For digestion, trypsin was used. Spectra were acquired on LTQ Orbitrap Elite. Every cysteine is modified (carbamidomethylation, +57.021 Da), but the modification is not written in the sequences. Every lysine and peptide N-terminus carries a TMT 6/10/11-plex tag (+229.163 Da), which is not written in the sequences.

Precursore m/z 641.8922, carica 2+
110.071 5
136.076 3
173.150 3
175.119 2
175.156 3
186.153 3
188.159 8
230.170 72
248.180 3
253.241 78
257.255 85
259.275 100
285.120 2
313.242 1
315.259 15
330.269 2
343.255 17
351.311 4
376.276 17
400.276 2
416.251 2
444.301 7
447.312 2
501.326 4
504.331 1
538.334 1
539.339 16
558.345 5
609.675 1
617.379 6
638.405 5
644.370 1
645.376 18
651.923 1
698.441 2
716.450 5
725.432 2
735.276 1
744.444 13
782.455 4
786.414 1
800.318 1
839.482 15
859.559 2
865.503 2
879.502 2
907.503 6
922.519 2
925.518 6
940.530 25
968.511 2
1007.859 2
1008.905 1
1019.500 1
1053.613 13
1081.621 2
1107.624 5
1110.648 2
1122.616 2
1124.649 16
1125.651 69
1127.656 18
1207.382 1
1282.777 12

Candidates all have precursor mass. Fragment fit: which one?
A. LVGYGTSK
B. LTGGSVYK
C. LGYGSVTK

Answer B: LTGGSVYK.

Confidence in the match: confident, 99%
Labelled peaks:
| m/z | ion |
|---|---|
| 136.076 | immonium Y |
| 230.170 | tag ion |
| 315.259 | a1 |
| 343.255 | b1 |
| 376.276 | y1 |
| 444.301 | b2 |
| 501.326 | b3 |
| 539.339 | y2 |
| 558.345 | b4 |
| 617.379 | a5 |
| 638.405 | y3 |
| 645.376 | b5 |
| 716.450 | a6 |
| 725.432 | y4 |
| 744.444 | b6 |
| 782.455 | y5 |
| 839.482 | y6 |
| 907.503 | b7 |
| 922.519 | y7-H2O |
| 940.530 | y7 |
| 1282.777 | prec |